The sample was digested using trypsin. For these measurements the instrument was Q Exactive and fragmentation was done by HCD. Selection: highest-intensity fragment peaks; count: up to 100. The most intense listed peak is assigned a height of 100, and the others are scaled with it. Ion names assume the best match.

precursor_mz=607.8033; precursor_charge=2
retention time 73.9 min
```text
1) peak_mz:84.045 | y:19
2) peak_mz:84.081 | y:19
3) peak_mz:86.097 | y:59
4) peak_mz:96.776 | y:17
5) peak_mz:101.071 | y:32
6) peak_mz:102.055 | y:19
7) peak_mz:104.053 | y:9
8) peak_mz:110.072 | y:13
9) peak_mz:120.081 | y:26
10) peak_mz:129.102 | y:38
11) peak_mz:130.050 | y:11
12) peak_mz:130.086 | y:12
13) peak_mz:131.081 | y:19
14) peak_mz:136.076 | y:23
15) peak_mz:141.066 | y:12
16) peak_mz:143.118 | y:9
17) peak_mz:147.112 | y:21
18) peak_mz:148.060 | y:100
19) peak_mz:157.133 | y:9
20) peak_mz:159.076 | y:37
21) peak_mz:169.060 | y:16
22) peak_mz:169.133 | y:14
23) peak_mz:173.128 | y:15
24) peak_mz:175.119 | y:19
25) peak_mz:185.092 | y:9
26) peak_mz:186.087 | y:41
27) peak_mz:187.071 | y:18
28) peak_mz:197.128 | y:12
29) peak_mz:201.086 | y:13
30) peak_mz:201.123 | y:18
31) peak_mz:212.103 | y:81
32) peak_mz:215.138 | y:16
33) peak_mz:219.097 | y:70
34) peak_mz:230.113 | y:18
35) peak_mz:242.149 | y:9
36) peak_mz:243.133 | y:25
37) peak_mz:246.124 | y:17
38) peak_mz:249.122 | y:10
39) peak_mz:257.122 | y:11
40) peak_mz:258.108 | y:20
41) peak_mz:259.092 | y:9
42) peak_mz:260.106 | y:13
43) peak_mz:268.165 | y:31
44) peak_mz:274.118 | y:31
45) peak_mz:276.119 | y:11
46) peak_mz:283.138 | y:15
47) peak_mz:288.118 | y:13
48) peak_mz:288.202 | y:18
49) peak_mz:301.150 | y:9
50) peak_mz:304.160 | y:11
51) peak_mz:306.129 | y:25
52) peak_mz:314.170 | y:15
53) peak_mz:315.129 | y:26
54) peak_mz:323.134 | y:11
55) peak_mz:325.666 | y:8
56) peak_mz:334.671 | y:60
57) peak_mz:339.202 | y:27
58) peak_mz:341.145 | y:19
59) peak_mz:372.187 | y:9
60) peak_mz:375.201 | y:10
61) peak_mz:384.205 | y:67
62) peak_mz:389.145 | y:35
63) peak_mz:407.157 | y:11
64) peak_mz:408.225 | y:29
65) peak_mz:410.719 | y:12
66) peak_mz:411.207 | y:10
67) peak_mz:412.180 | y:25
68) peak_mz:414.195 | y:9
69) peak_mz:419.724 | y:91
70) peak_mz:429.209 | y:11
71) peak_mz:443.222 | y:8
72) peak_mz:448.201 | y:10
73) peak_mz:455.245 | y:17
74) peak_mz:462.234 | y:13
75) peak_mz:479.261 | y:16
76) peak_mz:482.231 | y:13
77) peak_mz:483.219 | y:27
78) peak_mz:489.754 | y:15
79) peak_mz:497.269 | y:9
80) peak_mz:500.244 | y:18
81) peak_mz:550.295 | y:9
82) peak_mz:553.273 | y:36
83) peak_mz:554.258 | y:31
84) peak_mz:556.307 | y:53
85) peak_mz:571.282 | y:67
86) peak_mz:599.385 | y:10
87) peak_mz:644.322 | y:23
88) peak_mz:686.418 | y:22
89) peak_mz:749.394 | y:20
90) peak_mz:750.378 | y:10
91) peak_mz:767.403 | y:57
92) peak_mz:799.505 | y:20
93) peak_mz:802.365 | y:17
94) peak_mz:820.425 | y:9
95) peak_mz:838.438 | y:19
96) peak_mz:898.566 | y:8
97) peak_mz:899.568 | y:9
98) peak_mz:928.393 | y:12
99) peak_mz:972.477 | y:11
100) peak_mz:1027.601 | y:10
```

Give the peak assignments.
84.045 is immonium E-H2O | 101.071 is a1 | 102.055 is immonium E | 130.050 is y1-H2O | 148.060 is y1 | 201.086 is y2-H2O | 212.103 is b2-H2O | 219.097 is y2 | 230.113 is b2 | 242.149 is internal VAA | 268.165 is internal APV | 283.138 is internal TQA-H2O | 288.118 is y3-H2O | 301.150 is internal TQA | 306.129 is y3 | 339.202 is internal AAPV | 341.145 is b3-NH3 | 372.187 is internal TQAA | 412.180 is b4-NH3 | 429.209 is b4 | 448.201 is y5 | 482.231 is b5-H2O | 483.219 is b5-NH3 | 497.269 is internal PVAASA | 500.244 is b5 | 553.273 is b6-H2O | 554.258 is b6-NH3 | 571.282 is b6 | 644.322 is y7 | 749.394 is b8-H2O | 750.378 is b8-NH3 | 767.403 is b8 | 820.425 is b9-H2O | 838.438 is b9

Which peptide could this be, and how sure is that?
QTQAAAPVAASAE (confidence 0.99)

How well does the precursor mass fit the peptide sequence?
From the calculated m/z, 607.8042, an error of -1.5 ppm follows.

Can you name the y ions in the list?
y1, y2, y3, y5 and y7.

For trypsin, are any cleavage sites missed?
No.